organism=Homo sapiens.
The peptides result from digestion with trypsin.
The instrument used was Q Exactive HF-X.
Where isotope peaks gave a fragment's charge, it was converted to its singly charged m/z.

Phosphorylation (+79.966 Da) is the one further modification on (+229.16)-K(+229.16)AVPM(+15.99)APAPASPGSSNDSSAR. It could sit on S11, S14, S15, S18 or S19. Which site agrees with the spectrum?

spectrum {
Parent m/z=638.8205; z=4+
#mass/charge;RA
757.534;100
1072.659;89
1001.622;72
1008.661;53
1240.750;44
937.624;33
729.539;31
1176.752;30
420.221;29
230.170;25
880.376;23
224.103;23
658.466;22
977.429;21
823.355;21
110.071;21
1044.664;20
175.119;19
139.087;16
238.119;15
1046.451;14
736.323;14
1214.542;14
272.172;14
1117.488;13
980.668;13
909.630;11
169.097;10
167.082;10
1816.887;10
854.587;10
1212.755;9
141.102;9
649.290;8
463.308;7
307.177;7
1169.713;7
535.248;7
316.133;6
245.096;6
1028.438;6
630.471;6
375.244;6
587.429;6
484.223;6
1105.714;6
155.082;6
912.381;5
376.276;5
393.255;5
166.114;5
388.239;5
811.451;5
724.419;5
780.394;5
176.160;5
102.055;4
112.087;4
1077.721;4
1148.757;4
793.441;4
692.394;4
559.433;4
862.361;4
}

The site is S11, and the peptide is written (+229.16)-K(+229.16)AVPM(+15.99)APAPAS(+79.97)PGSSNDSSAR. What is seen for y8+ at 823.355, y9+ at 880.376 and y10+ at 977.429 fits S11 and does not fit S14. The fragment evidence, y8+ at 823.355, y9+ at 880.376 and y10+ at 977.429, agrees with S11 but not with S15. The fragment evidence, y4+ at 420.221, y9+ at 880.376 and y10+ at 977.429, agrees with S11 but not with S18.

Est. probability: 0.99
Labelled peaks:
112.087,immonium R-NH3
141.102,internal AP-CO
155.082,internal PG
169.097,internal AP
175.119,y1+
230.170,tag ion
245.096,internal PM(+15.99)
316.133,internal PM(+15.99)A
420.221,y4+
484.223,internal PM(+15.99)APA
535.248,y5+
559.433,a1+
587.429,b1+
630.471,a2+
649.290,y6+
658.466,b2+
729.539,a3+
736.323,y7+
757.534,b3+
823.355,y8+
854.587,b4+
862.361,y9-H2O+
880.376,y9+
937.624,b5-CH4SO+
977.429,y10+
1001.622,b5+
1008.661,b6-CH4SO+
1044.664,a6+
1046.451,y11-H3PO4+
1072.659,b6+
1105.714,b7-CH4SO+
1117.488,y12-H3PO4+
1169.713,b7+
1176.752,b8-CH4SO+
1212.755,a8+
1214.542,y13-H3PO4+
1240.750,b8+